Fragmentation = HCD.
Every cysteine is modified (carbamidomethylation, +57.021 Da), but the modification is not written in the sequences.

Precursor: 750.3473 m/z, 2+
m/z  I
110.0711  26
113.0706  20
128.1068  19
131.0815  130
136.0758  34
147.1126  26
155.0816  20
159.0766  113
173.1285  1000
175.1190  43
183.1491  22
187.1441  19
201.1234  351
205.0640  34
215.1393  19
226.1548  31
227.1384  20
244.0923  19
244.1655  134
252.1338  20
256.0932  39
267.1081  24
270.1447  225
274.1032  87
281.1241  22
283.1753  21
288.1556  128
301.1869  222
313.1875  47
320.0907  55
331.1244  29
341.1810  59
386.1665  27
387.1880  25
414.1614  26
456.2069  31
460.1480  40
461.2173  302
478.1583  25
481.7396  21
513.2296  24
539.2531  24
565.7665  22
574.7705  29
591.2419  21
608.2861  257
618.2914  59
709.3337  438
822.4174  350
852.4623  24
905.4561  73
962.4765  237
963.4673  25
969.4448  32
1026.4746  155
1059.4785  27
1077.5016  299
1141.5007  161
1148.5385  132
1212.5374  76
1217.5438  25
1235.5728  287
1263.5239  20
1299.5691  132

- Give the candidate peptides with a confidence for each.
  SLSADGM(ox)LTFCGPK
Confidence in the match: very high, 99%

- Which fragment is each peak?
  internal SA-CO (131.0815), y1 (147.1126), internal GP (155.0816), internal SA (159.0766), a2 (173.1285), internal LT-CO (187.1441), b2 (201.1234), internal GM(ox) (205.0640), internal LT (215.1393), y2-H2O (226.1548), y2-NH3 (227.1384), internal ADG (244.0923), y2 (244.1655), internal SAD-H2O (256.0932), b3-H2O (270.1447), internal SAD (274.1032), y3-H2O (283.1753), b3 (288.1556), y3 (301.1869), internal DGM(ox) (320.0907), internal SADG (331.1244), b4-H2O (341.1810), internal LSAD (387.1880), b5-H2O (456.2069), y4 (461.2173), b6-H2O (513.2296), y5 (608.2861), y6 (709.3337), y7 (822.4174), y8-CH4SO (905.4561), y9-CH4SO (962.4765), y8 (969.4448), y9 (1026.4746), y10-CH4SO (1077.5016), y10 (1141.5007), y11-CH4SO (1148.5385), y11 (1212.5374), y12-CH4SO (1235.5728), y12 (1299.5691)

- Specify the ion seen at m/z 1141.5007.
  That peak, m/z 1141.5007, is y10: the last 10 residues (DGMLTFCGPK), charge 1+.

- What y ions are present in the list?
  y1, y2, y3, y4, y5, y6, y7, y8, y9, y10, y11 and y12.